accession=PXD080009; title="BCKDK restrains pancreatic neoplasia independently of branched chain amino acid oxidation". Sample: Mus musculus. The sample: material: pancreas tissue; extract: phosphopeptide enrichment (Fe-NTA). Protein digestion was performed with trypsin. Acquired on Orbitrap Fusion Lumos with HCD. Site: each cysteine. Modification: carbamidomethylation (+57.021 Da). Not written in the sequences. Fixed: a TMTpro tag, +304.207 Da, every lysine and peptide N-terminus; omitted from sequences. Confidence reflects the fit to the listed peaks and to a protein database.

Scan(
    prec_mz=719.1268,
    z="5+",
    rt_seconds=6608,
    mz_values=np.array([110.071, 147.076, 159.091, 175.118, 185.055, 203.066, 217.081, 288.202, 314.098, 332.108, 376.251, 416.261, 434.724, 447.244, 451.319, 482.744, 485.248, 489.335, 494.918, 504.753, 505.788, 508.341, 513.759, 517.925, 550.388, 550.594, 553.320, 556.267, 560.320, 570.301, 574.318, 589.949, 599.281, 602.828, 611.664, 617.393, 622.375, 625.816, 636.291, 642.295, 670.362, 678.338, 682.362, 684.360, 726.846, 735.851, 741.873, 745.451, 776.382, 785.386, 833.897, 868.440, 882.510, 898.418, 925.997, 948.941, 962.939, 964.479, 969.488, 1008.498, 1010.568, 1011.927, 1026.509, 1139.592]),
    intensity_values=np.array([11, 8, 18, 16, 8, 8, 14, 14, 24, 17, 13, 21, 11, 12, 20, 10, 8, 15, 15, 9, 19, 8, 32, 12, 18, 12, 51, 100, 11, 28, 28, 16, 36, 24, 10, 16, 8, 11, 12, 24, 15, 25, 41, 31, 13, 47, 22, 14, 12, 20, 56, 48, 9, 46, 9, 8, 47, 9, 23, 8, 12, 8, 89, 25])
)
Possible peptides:
1. ALQQHQHGYDS(ph)DEEVDSELGTWEHQLR - confident
Monoisotopic mass: 3590.6024 Da | Precursor error: -1.3 ppm | Backbone bonds with an ion: 22 of 26 | From protein: SURP and G-patch domain-containing protein 1 (Sugp1, Q8CH02) | Organism: Mus musculus | Observed mass: 3590.598 Da | Order not shown by the fragments: S11-E14, S17-E18
Peak identities:
- y1, 175.12
- y2, 288.20
- y3, 416.26
- y4, 553.32
- y5, 682.36
- y6, 868.44
- y6 2+, 434.72
- y7, 969.49
- y7 2+, 485.25
- y8, 1026.51
- y8 2+, 513.76
- y9, 1139.59
- y9 2+, 570.30
- y11 2+, 678.34
- y12 2+, 735.85
- y13 2+, 785.39
- b1, 376.25
- b2, 489.34
- b3, 617.39
- b4, 745.45
- b5, 882.51
- b6, 1010.57
- b6 2+, 505.79
- b7 2+, 574.32
- b8 2+, 602.83
- b9 2+, 684.36
- b10 2+, 741.87
- b10 3+, 494.92
- b14 2+, 1011.93
- y8-H2O, 1008.50
- y8-H2O 2+, 504.75
- y10-H2O 2+, 625.82
- y12-H2O 2+, 726.85
- b11-H3PO4 2+, 776.38
- b12-H3PO4 2+, 833.90
- b13-H3PO4 2+, 898.42
- b14-H3PO4 2+, 962.94
- internal-DS-H2O, 185.06
- internal-DS, 203.07
- internal-SE, 217.08
- internal-DSE-H2O, 314.10
- internal-DSE, 332.11
- imm H, 110.07
- imm W, 159.09